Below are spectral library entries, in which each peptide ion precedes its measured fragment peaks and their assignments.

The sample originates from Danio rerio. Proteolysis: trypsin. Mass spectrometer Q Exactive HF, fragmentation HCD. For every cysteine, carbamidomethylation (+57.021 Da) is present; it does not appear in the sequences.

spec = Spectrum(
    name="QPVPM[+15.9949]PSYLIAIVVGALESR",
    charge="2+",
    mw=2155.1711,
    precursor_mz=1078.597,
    peak_list=[(110.07, 36), (120.08, 32), (129.10, 33), (130.07, 11), (130.09, 15), (136.08, 18, "immonium Y"), (147.11, 13), (159.09, 11), (175.12, 25, "y1"), (181.10, 11), (226.12, 12, "b2"), (245.10, 59, "internal PM[+15.9949]"), (262.15, 20, "y2"), (301.43, 15), (308.16, 12, "b3-NH3"), (325.19, 46, "b3"), (405.21, 23, "b4-NH3"), (552.25, 18, "b5-NH3"), (632.33, 25, "y6"), (731.40, 13, "y7"), (830.48, 30, "y8"), (881.41, 15), (884.49, 17), (916.51, 41, "y17^2"), (943.57, 14, "y9"), (1012.49, 11, "b9-NH3"), (1014.61, 40, "y10"), (1015.59, 12), (1037.59, 82), (1038.57, 22), (1069.59, 100, "parent-H2O^2"), (1127.68, 30, "y11"), (1201.67, 12), (1240.76, 19, "y12"), (1300.65, 12), (1403.81, 13, "y13"), (1587.92, 85, "y15"), (1768.02, 29), (1769.00, 20), (1832.00, 32, "y17")]
)
ID confidence: 99%

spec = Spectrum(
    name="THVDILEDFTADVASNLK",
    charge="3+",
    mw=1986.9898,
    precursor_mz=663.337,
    peak_list=[(110.07, 7, "immonium H"), (120.08, 53, "immonium F"), (129.10, 14, "y1-H2O"), (130.09, 5, "y1-NH3"), (136.08, 10), (147.11, 11, "y1"), (159.09, 7), (175.12, 11), (183.15, 7), (184.07, 6), (186.09, 8), (201.12, 5), (235.11, 5), (239.12, 12, "b2"), (245.08, 5, "internal ED"), (263.14, 8), (338.18, 6, "b3"), (374.24, 4, "y3"), (408.24, 5), (453.21, 9, "b4"), (461.27, 11, "y4"), (518.29, 18), (532.31, 18, "y5"), (547.81, 100), (566.30, 19, "b5"), (631.38, 11, "y6"), (679.38, 16, "b6"), (706.42, 5), (746.41, 22, "y7"), (808.42, 7, "b7"), (817.45, 20, "y8"), (819.49, 6), (918.50, 11, "y9"), (919.48, 6), (920.50, 5), (923.45, 24, "b8"), (936.26, 5), (1029.65, 14), (1070.52, 8, "b9"), (1079.62, 5)]
)
ID confidence: 99%

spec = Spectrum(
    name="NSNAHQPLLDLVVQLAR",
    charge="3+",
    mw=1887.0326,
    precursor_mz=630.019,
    peak_list=[(110.07, 17, "immonium H"), (120.08, 22), (129.10, 27), (136.08, 17), (147.11, 10), (175.12, 16, "y1"), (184.07, 16, "b2-H2O"), (185.13, 9, "internal LA"), (199.18, 41, "internal LL-CO"), (201.12, 13, "internal LD-CO"), (202.08, 12, "b2"), (215.13, 18), (227.18, 32, "internal LL"), (229.12, 13, "internal LD"), (242.15, 11, "internal QL"), (246.16, 14, "y2"), (282.18, 10), (301.43, 9), (359.24, 14, "y3"), (417.72, 18), (487.30, 33, "y4"), (488.19, 47), (545.77, 25, "b10^2"), (586.37, 100, "y5"), (652.28, 33, "b6"), (685.44, 42, "y6"), (717.42, 9), (798.52, 25, "y7"), (845.45, 9), (846.45, 15), (848.50, 17), (862.42, 22, "b8"), (913.55, 40, "y8"), (914.54, 19), (919.54, 15), (959.54, 10), (1026.62, 13, "y9"), (1032.62, 17), (1090.52, 37, "b10"), (1203.61, 14, "b11")]
)
ID confidence: 99%

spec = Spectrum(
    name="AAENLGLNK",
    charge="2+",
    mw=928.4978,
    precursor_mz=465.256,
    peak_list=[(110.07, 58), (115.09, 30, "a2"), (120.08, 32), (129.10, 100, "y1-H2O"), (130.09, 18, "y1-NH3"), (131.12, 20), (136.08, 22), (142.12, 16), (143.08, 24, "b2"), (147.11, 30, "y1"), (152.11, 11), (158.09, 10), (175.12, 87), (185.09, 11), (187.14, 28), (189.09, 11), (199.07, 10), (201.12, 19), (215.14, 19), (217.08, 15), (240.13, 13), (261.16, 12, "y2"), (294.18, 18), (413.24, 31), (431.27, 20, "y4"), (456.24, 22), (523.22, 24), (532.29, 12), (540.59, 10), (540.93, 11), (544.34, 10, "y5"), (589.80, 12), (594.27, 25), (603.33, 49), (640.32, 19), (658.38, 12, "y6"), (731.41, 15), (787.43, 18, "y7"), (858.46, 18, "y8"), (861.46, 11)]
)
ID confidence: 99%

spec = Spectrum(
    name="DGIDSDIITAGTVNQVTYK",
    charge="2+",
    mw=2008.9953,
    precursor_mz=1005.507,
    peak_list=[(120.08, 8), (136.08, 10, "immonium Y"), (175.12, 12), (183.15, 7), (258.14, 7, "a3"), (286.14, 21, "b3"), (301.44, 10), (318.10, 10, "internal DSD"), (401.17, 14, "b4"), (411.22, 13, "y3"), (431.17, 16, "internal IDSD"), (488.20, 9, "b5"), (510.29, 7, "y4"), (567.21, 6), (585.22, 15, "b6-H2O"), (603.23, 44, "b6"), (664.34, 8), (671.30, 10), (688.32, 14, "a7"), (698.30, 11, "b7-H2O"), (716.31, 29, "b7"), (752.39, 23, "y6"), (829.40, 12, "b8"), (852.44, 7), (870.40, 7), (875.11, 8), (912.44, 7, "b9-H2O"), (931.45, 8), (931.80, 8), (941.48, 8), (952.50, 10, "y8"), (957.49, 7), (1000.02, 7), (1009.53, 68, "y9"), (1080.57, 40, "y10"), (1181.62, 100, "y11"), (1294.71, 52, "y12"), (1407.77, 15, "y13"), (1522.81, 10, "y14"), (1609.81, 9)]
)
ID confidence: 99%

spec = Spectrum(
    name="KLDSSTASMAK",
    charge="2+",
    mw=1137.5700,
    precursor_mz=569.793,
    peak_list=[(110.07, 25), (120.08, 5), (129.10, 100, "y1-H2O"), (130.09, 11, "y1-NH3"), (142.03, 15), (147.11, 24, "y1"), (160.04, 23), (175.12, 7), (197.17, 9), (202.05, 7), (214.33, 9), (218.15, 18, "y2"), (229.13, 16), (233.04, 6), (242.19, 7, "b2"), (244.17, 10), (293.06, 22), (306.12, 6), (324.13, 8), (328.20, 21), (349.19, 5, "y3"), (353.19, 8), (357.21, 6, "b3"), (436.22, 8, "y4"), (506.23, 8), (529.76, 5), (533.22, 7), (551.22, 15), (552.21, 10), (560.28, 5), (560.79, 7, "parent-H2O^2"), (561.28, 19, "parent-NH3^2"), (772.38, 6, "b8-H2O"), (782.37, 14, "y8"), (790.40, 8, "b8"), (827.33, 27), (897.40, 50, "y9"), (921.43, 6, "b9"), (992.47, 7, "b10"), (1010.49, 37, "y10")]
)
ID confidence: 99%